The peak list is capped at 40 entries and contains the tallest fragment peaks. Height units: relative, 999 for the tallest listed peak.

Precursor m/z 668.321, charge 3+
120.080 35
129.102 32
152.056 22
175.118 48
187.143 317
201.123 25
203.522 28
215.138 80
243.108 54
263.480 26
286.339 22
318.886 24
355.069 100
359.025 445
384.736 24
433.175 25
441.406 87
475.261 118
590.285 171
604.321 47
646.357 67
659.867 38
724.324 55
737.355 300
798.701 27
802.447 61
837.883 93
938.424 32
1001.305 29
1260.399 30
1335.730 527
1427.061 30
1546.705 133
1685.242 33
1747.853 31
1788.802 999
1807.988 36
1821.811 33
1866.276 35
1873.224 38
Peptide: TINQVQETGSSVFDATQR with a sodium ion in place of a proton (+21.982 Da) (unlocalised), probability 40%
Observed mass: 2001.941 Da
Peak assignments:
mz,ion
175.118,y(1) +R
475.261,y(4) +ATQ
590.285,y(5) +D
737.355,y(6) +F
724.324,y(13)^2
1546.705,y(14) +V
837.883,y(15)^2 +Q
1788.802,y(16) +N
215.138,b(2) +TI
187.143,a(2)
243.108,NQ internal
120.080,Imm-F

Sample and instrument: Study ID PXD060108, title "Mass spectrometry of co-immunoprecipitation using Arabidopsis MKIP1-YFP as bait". The sample material stems from Arabidopsis thaliana. Conditions of this sample: strain: Col-0; extract: anti-YFP co-immunoprecipitate. Digestion protease: trypsin. Spectra were acquired on Q Exactive. Peaks come from MaxQuant's processed lists, in which most multiply charged fragments are given as 1+.